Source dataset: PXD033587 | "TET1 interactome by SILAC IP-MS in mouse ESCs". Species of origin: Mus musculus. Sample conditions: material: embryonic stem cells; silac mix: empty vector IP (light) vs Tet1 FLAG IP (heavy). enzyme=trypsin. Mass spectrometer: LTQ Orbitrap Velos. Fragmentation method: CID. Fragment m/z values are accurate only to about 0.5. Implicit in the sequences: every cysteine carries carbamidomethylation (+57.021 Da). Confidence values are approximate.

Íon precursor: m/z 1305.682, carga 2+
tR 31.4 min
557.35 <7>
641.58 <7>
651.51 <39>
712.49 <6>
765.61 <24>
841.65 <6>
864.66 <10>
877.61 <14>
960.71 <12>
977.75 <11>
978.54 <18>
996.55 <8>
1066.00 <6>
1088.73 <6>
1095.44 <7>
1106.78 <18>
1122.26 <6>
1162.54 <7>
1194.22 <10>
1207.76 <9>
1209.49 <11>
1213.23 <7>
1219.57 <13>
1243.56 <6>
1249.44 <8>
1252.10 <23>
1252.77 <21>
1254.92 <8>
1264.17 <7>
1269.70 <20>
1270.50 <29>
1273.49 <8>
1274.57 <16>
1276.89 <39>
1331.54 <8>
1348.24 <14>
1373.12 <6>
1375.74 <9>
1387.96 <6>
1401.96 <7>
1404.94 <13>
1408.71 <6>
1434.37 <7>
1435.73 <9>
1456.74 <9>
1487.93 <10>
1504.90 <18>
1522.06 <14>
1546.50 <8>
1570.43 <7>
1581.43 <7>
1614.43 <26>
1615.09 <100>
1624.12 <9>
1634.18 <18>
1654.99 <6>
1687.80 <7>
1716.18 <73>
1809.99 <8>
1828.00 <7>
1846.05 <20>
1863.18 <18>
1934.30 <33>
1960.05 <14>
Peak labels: 651.51 y6 | 765.61 y7 | 864.66 y8 | 977.75 y9 | 1106.78 y10 | 1276.89 y12 | 1404.94 y13 | 1615.09 y15 | 1716.18 y16 | 1863.18 y17 | 1934.30 y18 | 996.55 b11 | 1504.90 b16 | 1846.05 b19 | 1960.05 b20 | 960.71 y9-NH3 | 1088.73 y10-H2O | 1387.96 y13-NH3 | 1095.44 y21-H2O 2+ | 877.61 b10-H2O | 978.54 b11-H2O | 1487.93 b16-NH3 | 1828.00 b19-H2O
Putative peptide: SSGTASSVAFTPLQGLEIVNPQAAEK[+8.0142] (prob. 90%)
Formula: C107[13C]6H184N28[15N]2O40
Share of listed intensity explained: 55%
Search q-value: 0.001
Organism: Mus musculus
Residues whose order the peaks leave open: S1-V8, P12-L13, G15-L16, P21-K26